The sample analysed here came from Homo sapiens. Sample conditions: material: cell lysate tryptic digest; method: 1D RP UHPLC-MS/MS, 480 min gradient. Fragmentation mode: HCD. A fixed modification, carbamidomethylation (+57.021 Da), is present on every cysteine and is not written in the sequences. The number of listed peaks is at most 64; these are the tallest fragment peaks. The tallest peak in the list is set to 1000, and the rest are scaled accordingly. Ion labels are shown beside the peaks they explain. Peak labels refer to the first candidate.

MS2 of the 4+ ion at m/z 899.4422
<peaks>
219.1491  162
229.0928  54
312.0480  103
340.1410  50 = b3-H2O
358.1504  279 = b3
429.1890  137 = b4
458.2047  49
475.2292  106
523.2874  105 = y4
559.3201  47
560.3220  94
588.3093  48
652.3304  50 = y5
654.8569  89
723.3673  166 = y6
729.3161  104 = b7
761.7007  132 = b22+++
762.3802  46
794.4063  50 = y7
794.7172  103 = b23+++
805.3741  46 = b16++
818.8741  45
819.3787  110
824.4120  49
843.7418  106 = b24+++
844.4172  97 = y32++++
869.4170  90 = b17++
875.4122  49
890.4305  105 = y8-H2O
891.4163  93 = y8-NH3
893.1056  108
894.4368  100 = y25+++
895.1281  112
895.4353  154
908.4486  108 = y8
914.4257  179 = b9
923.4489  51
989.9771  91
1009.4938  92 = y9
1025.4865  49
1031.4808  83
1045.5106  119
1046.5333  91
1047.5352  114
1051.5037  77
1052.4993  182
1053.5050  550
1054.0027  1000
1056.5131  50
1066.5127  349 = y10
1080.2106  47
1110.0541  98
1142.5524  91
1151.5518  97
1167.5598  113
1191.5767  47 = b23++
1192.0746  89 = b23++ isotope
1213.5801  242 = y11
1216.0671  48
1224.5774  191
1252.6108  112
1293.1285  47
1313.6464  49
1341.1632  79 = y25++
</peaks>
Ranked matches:
1. GYHAGGWGKPPVDETGKPLYGDVFGTNAAEFQTK (high)
Elemental formula: C164H236N42O50 | Calculated monoisotopic mass: 3593.7215 Da | Precursor mass error: +5.0 ppm | Matched intensity: 39% | Backbone bonds with an ion: 16 of 33 | Source protein: Splicing factor 3B subunit 2 (SF3B2, Q13435) | Position in protein: 664-697 | Protein's organism: Homo sapiens | Stretches of unproven order: G1-Y2, G5-W7, G8-K9, P10-G16, P18-D22, F31-K34